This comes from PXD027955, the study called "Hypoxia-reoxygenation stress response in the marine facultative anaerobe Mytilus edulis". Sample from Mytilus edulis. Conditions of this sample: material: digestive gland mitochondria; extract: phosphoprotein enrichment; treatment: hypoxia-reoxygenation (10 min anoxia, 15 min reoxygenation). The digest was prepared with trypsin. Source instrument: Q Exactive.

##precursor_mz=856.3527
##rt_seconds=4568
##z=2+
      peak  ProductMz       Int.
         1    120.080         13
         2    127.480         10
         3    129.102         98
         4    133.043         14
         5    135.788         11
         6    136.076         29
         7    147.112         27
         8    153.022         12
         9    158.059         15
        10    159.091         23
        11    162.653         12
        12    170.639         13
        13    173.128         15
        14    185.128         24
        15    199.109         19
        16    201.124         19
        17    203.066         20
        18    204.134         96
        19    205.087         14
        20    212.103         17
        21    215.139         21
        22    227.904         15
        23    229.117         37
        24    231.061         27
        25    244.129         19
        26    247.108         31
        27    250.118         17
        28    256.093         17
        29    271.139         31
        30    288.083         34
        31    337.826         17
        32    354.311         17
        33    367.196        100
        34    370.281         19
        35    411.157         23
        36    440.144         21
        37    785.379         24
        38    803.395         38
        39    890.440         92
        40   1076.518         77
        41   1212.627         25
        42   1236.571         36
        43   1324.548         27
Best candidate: DDGTSC[Carbamidomethyl]WSDAHIYGK, probability 99%
Modifications: carbamidomethylation on C6 | Elemental formula: C72H102N20O27S | Calculated monoisotopic mass: 1710.6944 Da | Mass error: -2.1 ppm | Explained intensity: 58% | Bonds covered: 9 of 14 | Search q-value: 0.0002 | Observed mass: 1710.691 Da | Stretches of unproven order: T4-S5, D9-I12
Peak annotations: y3 = 367.196; y1-H2O = 129.102; y2 = 204.134; y8 = 890.440; y9 = 1076.518; y7 = 803.395; y10 = 1236.571; b3 = 288.083; Y immonium = 136.076; b2 = 231.061; y1 = 147.112; y7-H2O = 785.379; W immonium = 159.091; a2 = 203.066; C(cam) immonium = 133.043